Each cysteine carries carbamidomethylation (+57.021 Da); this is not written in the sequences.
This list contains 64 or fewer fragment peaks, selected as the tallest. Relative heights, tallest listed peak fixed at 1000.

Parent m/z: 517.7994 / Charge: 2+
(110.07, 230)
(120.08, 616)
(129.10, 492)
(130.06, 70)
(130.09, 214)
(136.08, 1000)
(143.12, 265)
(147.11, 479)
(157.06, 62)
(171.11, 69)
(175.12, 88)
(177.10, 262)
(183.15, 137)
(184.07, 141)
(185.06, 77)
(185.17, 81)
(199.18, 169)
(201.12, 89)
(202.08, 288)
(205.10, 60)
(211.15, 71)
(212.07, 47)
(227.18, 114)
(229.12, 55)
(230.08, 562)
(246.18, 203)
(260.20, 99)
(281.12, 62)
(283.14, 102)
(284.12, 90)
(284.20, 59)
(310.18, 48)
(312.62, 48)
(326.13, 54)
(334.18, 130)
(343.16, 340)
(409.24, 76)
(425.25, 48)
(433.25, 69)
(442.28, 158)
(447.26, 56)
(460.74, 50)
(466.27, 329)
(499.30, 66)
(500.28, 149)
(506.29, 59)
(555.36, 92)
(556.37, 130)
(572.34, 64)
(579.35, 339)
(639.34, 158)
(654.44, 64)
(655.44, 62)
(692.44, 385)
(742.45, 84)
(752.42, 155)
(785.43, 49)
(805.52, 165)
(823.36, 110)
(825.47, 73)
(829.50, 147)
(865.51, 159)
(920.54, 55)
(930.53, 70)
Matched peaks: y1-H2O = 129.10 | y1-NH3 = 130.09 | Imm-Y = 136.08 | LG-CO internal = 143.12 | y1 = 147.11 | LG internal = 171.11 | LL-CO internal = 199.18 | DL-CO internal = 201.12 | a2 = 202.08 | b2-H2O = 212.07 | LL internal = 227.18 | DL internal = 229.12 | b2 = 230.08 | y2 = 246.18 | b3-NH3 = 326.13 | LGY internal = 334.18 | b3 = 343.16 | y3 = 409.24 | LLGY internal = 447.26 | y4 = 466.27 | y5 = 579.35 | y6 = 692.44 | y7 = 805.52 | y8 = 920.54
Candidate: NDLLLGYVK, probability 99%
Mods: none
Intensity explained: 57%
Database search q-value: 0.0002
Order taken from the database: none

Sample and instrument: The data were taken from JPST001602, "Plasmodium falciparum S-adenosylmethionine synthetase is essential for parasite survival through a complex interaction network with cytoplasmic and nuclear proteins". Sample details: organism: Plasmodium falciparum; strain: NF54; extract: streptavidin pull-down of biotinylated proteins; method: nanoLC-MS/MS Orbitrap Exploris 480 DDA positive mode. Protease used: trypsin. Fragmentation method: HCD.